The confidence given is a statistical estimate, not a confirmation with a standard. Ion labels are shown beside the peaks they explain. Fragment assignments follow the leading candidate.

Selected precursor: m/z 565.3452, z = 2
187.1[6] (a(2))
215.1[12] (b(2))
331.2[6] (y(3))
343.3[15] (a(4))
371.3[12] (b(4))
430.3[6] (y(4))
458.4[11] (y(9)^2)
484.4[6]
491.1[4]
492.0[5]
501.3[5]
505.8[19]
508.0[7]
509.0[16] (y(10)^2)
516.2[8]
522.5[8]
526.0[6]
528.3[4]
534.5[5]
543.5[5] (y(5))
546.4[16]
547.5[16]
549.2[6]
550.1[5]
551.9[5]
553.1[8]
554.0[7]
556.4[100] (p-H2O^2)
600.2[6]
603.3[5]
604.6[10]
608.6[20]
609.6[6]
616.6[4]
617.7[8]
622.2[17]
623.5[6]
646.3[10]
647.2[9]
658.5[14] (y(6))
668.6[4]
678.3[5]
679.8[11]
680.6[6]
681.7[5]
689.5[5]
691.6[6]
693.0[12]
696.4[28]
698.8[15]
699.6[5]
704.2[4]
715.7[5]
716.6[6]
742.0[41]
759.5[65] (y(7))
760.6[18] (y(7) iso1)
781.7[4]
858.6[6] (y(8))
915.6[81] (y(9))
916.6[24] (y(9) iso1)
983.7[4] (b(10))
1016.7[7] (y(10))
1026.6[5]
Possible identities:
  LTGVTDIVALK | 0.99
Formula: C51H92N12O16; Precursor error: +0.4 ppm; Backbone bonds with an ion: 9 of 10; Precursor neutral mass: 1128.676 Da

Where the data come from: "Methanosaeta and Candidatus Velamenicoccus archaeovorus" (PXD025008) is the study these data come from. Sample details: run type: fraction series; organism: Methanosaeta and Candidatus Velamenicoccus archaeovorus (enrichment culture); material: cells; medium: methanogenic medium with limonene as carbon source; fraction: gel slice 10. Proteolysis was carried out with trypsin. Which instrument and fragmentation? LTQ Orbitrap Velos and CID. Low-resolution MS/MS; allow 0.5 m/z on fragment masses.